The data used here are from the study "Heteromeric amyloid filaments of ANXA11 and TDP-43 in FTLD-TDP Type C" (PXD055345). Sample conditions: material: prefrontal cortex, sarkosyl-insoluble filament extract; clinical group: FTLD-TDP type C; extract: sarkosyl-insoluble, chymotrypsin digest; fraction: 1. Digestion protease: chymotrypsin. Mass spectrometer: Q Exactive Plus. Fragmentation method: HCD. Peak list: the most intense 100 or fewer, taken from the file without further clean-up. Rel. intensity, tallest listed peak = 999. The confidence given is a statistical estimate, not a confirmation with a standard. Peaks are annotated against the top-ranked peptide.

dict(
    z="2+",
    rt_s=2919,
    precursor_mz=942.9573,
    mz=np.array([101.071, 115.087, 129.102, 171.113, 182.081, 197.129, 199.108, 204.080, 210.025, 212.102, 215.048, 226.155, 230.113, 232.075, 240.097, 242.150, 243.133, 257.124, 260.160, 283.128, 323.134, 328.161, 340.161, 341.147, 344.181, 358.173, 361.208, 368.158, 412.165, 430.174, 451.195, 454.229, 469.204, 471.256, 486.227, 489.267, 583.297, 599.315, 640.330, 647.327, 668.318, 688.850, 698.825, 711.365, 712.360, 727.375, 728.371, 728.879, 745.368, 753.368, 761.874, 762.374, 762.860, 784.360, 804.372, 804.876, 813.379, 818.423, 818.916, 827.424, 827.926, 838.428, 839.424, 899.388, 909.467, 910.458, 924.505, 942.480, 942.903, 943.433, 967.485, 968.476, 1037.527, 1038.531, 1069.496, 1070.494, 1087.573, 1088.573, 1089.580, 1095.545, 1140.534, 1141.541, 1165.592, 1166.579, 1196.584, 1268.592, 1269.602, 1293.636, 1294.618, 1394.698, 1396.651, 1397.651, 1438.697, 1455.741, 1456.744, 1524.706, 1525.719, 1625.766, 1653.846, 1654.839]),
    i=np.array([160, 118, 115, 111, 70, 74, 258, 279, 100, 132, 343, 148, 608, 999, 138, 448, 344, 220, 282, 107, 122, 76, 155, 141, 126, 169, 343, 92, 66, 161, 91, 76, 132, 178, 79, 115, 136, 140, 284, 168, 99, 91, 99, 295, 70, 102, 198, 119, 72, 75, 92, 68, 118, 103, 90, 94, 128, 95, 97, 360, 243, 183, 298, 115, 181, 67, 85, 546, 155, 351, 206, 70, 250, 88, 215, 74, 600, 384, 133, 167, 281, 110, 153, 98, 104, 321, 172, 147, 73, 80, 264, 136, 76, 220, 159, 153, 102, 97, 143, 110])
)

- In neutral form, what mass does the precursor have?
  1883.900 Da, found by subtracting 1.00728 from the m/z and multiplying the difference by 2.

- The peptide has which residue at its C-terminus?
  That is leucine or isoleucine (L/I).

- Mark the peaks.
  101.071 = Imm-Q, 171.113 = internal-GL, 199.108 = internal-PT, 204.080 = a2, 212.102 = internal-QT-H2O, 226.155 = internal-PK, 230.113 = internal-QT, 232.075 = b2, 242.150 = y2-H2O, 243.133 = y2-NH3, 257.124 = internal-QQ, 260.160 = y2, 328.161 = internal-AQQ, 340.161 = internal-QQT-H2O, 344.181 = y3-NH3, 358.173 = internal-QQT, 361.208 = y3, 412.165 = b4-H2O, 430.174 = b4, 471.256 = y4-H2O, 486.227 = internal-QQQT, 489.267 = y4, 599.315 = y5-H2O, 640.330 = internal-PKEDGL, 698.825 = b13^2+, 727.375 = y6-H2O, 728.371 = y13^2+, 728.879 = y13^2+ iso1, 762.860 = b14^2+, 784.360 = b7, 804.372 = b15-H2O^2+, 804.876 = b15-H2O^2+ iso1, 813.379 = b15^2+, 818.423 = y15-H2O^2+, 827.424 = y15^2+, 827.926 = y15^2+ iso1, 899.388 = b8, 1069.496 = b10, 1070.494 = b10 iso1, 1140.534 = b11, 1141.541 = b11 iso1, 1268.592 = b12, 1269.602 = b12 iso1, 1396.651 = b13, 1397.651 = b13 iso1, 1455.741 = y13, 1456.744 = y13 iso1, 1524.706 = b14, 1525.719 = b14 iso1, 1625.766 = b15, 1653.846 = y15, 1654.839 = y15 iso1

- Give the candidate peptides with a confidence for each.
  * AC(+57.02)PTPKEDGLAQQQTQL (prob. 0.99)

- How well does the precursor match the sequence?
  By calculation the m/z is 942.9596, which means an error of -2.5 ppm.

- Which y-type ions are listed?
  y2, y3, y4, y13 and y15.